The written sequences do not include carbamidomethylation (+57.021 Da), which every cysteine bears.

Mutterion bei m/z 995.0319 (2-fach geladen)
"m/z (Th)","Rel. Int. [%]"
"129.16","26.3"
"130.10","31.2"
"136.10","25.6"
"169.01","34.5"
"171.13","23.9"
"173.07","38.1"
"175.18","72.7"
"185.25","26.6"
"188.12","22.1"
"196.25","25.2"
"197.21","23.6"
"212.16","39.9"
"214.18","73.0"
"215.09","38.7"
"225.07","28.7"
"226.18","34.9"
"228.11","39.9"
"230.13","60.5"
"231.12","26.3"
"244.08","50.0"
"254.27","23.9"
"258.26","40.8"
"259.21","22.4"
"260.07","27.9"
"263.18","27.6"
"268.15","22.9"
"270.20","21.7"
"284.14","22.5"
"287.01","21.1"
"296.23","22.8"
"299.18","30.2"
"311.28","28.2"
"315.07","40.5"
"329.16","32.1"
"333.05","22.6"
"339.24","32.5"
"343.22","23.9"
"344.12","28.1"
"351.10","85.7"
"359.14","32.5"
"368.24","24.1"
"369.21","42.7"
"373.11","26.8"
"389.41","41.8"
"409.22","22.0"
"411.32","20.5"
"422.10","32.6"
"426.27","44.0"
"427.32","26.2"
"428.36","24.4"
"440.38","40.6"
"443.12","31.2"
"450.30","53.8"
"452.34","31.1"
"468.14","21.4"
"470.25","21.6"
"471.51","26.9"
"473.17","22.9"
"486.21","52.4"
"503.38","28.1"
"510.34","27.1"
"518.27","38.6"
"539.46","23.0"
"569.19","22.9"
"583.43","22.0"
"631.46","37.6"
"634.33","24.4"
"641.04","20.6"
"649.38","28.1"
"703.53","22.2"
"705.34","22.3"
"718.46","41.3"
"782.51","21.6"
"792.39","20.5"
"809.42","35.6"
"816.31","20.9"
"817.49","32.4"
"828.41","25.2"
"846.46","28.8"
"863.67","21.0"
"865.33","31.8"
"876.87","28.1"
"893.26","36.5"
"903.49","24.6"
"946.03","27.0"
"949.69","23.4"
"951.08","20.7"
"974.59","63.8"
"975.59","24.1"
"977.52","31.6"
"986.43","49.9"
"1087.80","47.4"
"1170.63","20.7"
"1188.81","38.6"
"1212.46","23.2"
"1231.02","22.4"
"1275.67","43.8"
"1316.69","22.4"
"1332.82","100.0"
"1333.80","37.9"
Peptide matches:
1. QLGSVATGSTLQQSLELTR, probability 0.99
Precursor error: -2.3 ppm | Matched intensity: 28% | Bonds covered: 12 of 18 | Residues whose order the peaks leave open: Q1-G3, S4-T7, L17-T18
Annotated peaks:
175.18,y1
214.18,a2
225.07,b2-NH3
299.18,b3
368.24,b4-H2O
369.21,b4-NH3
389.41,y3
518.27,y4
539.46,b6-NH3
631.46,y5
718.46,y6
846.46,y7
974.59,y8
975.59,y8 isotope
986.43,p-H2O++
1087.80,y9
1170.63,y10-H2O
1188.81,y10
1275.67,y11
1332.82,y12
1333.80,y12 isotope

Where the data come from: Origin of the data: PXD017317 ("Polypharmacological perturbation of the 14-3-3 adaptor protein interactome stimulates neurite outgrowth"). Sample origin: Rattus norvegicus. Sample details: material: cortical neuron lysate; time: 7 days in vitro; extract: GST-14-3-3 epsilon pull-down. For digestion, trypsin was used. Instrument | Orbitrap Fusion. MS2 resolution: low (0.5 m/z tolerance).